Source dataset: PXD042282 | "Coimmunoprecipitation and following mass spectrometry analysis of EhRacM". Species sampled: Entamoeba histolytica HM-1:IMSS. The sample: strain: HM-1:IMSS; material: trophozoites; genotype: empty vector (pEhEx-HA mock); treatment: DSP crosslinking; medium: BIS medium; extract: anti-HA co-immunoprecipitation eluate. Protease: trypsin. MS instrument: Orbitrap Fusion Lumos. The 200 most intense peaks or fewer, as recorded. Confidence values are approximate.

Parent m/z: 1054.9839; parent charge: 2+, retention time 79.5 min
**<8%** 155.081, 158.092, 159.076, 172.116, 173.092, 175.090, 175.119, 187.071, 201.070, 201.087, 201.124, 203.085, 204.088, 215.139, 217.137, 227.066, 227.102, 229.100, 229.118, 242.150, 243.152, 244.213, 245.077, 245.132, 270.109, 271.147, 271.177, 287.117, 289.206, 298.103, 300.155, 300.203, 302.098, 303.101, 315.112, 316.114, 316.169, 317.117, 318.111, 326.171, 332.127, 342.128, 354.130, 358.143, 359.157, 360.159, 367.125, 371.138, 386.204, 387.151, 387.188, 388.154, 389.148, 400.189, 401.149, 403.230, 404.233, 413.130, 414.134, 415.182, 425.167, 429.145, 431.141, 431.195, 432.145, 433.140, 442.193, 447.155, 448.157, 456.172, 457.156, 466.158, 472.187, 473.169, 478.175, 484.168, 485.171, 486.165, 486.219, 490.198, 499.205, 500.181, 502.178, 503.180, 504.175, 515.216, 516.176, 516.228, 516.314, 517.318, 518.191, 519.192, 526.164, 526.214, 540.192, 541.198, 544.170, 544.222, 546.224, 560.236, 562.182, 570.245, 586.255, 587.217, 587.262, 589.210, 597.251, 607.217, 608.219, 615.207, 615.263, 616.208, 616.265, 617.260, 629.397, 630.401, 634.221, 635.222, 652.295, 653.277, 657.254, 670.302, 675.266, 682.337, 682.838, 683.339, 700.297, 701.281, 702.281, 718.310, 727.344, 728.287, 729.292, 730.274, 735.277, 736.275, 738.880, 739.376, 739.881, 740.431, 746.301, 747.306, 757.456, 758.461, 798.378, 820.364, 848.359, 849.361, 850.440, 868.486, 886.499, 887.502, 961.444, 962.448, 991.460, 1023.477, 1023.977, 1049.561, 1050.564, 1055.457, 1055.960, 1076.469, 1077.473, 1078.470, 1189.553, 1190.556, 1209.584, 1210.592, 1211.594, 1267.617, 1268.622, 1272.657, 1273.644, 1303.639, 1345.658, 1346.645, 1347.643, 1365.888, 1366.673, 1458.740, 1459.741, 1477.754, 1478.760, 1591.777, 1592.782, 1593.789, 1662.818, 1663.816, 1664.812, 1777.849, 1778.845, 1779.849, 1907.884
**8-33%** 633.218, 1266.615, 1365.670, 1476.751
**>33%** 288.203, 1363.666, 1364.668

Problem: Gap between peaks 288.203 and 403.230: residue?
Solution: The interval measures 115.027 and matches aspartate (D), residue mass 115.027.

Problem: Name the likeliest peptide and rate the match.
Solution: MAEDADLPGC[Carbamidomethyl]YEQLLDIR
Chance of being right: 99%

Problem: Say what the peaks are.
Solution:
155.081 int(PG)
158.092 y1-NH3
159.076 int(DA-CO)
173.092 int(AE-CO)
175.090 a2
175.119 y1
187.071 int(DA)
201.087 int(AE)
201.124 int(DL-CO)
203.085 b2
204.088 b2 isotope
227.066 int(ED-H2O)
229.118 int(DL)
242.150 int(QL)
245.077 int(ED)
271.177 y2-NH3
288.203 y2
289.206 y2 isotope
298.103 int(AED-H2O)
300.155 int(ADL)
302.098 int(DAD)
303.101 int(DAD) isotope
315.112 int(PGC[Carbamidomethyl])
316.114 int(AED)
317.117 int(AED) isotope
326.171 int(DLP)
332.127 b3
386.204 y3-NH3
387.151 int(AEDA)
388.154 int(AEDA) isotope
403.230 y3
404.233 y3 isotope
415.182 int(DADL)
429.145 b4-H2O
431.141 int(EDAD)
432.145 int(EDAD) isotope
447.155 b4
448.157 b4 isotope
478.175 int(PGC[Carbamidomethyl]Y)
490.198 a5
500.181 b5-H2O
516.314 y4
517.318 y4 isotope
518.191 b5
519.192 b5 isotope
607.217 int(PGC[Carbamidomethyl]YE)
608.219 int(PGC[Carbamidomethyl]YE) isotope
615.207 b6-H2O
616.208 b6-H2O isotope
629.397 y5
630.401 y5 isotope
633.218 b6
634.221 b6 isotope
635.222 b6 2nd isotope
682.337 y11 2+
682.838 y11 2+ isotope
683.339 y11 2+ 2nd isotope
718.310 a7
728.287 b7-H2O
729.292 b7-H2O isotope
735.277 int(PGC[Carbamidomethyl]YEQ)
736.275 int(PGC[Carbamidomethyl]YEQ) isotope
738.880 y12 2+
739.376 y12 2+ isotope
739.881 y12 2+ 2nd isotope
740.431 y6-NH3
746.301 b7
747.306 b7 isotope
757.456 y6
758.461 y6 isotope
868.486 y7-H2O
886.499 y7
887.502 y7 isotope
1049.561 y8
1050.564 y8 isotope
1209.584 y9
1210.592 y9 isotope
1211.594 y9 2nd isotope
1266.615 y10
1267.617 y10 isotope
1268.622 y10 2nd isotope
1345.658 y11-H2O
1346.645 y11-NH3
1347.643 y11-NH3 isotope
1363.666 y11
1364.668 y11 isotope
1365.670 y11 2nd isotope
1366.673 y11 3rd isotope
1458.740 y12-H2O
1459.741 y12-H2O isotope
1476.751 y12
1477.754 y12 isotope
1478.760 y12 2nd isotope
1591.777 y13
1592.782 y13 isotope
1593.789 y13 2nd isotope
1662.818 y14
1663.816 y14 isotope
1664.812 y14 2nd isotope
1777.849 y15
1778.845 y15 isotope
1779.849 y15 2nd isotope

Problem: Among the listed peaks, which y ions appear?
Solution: y1, y2, y3, y4, y5, y6, y7, y8, y9, y10, y11, y12, y13, y14 and y15.

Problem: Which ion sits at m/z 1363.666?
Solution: The peak at m/z 1363.666 is y11: the last 11 residues (PGCYEQLLDIR), charge 1+.

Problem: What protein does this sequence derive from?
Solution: Pyruvate, phosphate dikinase (PPDK, P37213), residues 294 to 311.

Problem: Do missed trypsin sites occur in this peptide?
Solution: There are none.